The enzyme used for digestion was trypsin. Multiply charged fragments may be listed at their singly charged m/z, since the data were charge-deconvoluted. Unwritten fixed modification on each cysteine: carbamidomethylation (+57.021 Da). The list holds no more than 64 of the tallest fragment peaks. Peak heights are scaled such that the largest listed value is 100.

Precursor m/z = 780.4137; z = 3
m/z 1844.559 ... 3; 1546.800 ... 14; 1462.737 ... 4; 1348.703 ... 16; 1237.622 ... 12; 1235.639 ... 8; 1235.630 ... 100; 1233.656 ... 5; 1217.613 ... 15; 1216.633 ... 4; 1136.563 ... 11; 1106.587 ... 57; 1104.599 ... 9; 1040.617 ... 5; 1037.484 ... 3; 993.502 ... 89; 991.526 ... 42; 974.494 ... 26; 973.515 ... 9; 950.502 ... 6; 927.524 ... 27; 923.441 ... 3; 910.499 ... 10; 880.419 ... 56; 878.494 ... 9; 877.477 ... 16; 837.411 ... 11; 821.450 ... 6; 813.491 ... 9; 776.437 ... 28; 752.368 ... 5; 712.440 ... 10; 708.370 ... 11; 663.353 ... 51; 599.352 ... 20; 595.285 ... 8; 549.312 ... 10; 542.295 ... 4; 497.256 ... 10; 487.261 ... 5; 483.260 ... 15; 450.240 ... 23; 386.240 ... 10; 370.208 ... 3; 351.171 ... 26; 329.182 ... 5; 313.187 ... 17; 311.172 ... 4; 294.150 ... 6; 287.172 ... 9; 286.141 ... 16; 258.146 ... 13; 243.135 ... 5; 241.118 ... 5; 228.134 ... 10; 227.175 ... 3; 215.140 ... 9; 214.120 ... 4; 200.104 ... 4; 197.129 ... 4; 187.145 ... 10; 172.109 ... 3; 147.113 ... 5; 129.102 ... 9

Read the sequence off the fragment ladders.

The neutral mass is 2338.219 Da for the 3+ precursor at m/z 780.4137.

y ladder as read from the C-terminus, with water plus a proton (19.018) as the base:
y1 147.113: +128.095 = K
y2 294.150: +147.037 = M(+15.99)
y3 351.171: +57.021 = G
y4 450.240: +99.069 = V
y5 549.312: +99.072 = V
y6 663.353: +114.041 = N
y7 776.437: +113.084 = L/I
y8 877.477: +101.040 = T
y9 991.526: +114.049 = N
y11 1233.656: +242.130 = perhaps E + L/I, or K + N (order unknown)
From the last y ion to the whole peptide (MH+): 1105.57 = residues not identified by this step

b ladder from the N-terminus, baseline proton = 1.007:
b(n) 286.141: +285.134 = perhaps E + R, or V + W (order unknown)
b(n) 880.419: +594.278 = residues not identified by this step
b(n) 993.502: +113.083 = L/I
b(n) 1106.587: +113.085 = L/I
b(n) 1235.630: +129.043 = E
b(n) 1348.703: +113.073 = L/I

These singly charged ions give only part of the sequence: (285.134 Da)(594.278 Da)LLELNTLNVVGM(ox)K. L stands for leucine or isoleucine, which have the same mass.

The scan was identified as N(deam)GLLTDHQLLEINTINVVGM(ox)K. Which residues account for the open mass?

285.134 Da is N(deam)GL, whose residues add up to 285.132.
594.278 Da is LTDHQ, whose residues add up to 594.276.
The whole peptide comes to 2338.220 Da, against 2338.219 measured.

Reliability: 0.98
Peaks accounted for:
147.113,y1
294.150,y2
351.171,y3
450.240,y4
549.312,y5
663.353,y6
776.437,y7
877.477,y8
991.526,y9
1233.656,y11
286.141,b3
880.419,b8
993.502,b9
497.256,b9(2+)
1106.587,b10
1235.630,b11
1348.703,b12
129.102,y1-18
287.172,y3-64
386.240,y4-64
599.352,y6-64
712.440,y7-64
813.491,y8-64
927.524,y9-64
973.515,y9-18
974.494,y9-17
487.261,y9-18(2+)
1040.617,y10-64
1216.633,y11-17
1217.613,b11-18
258.146,a3
187.145,LT-28 internal
197.129,LT-18 internal
214.120,NV internal
215.140,LT internal
227.175,LL internal
228.134,IN internal
243.135,LE internal
311.172,INT-18 internal
313.187,NVV internal
329.182,INT internal
370.208,NVVG internal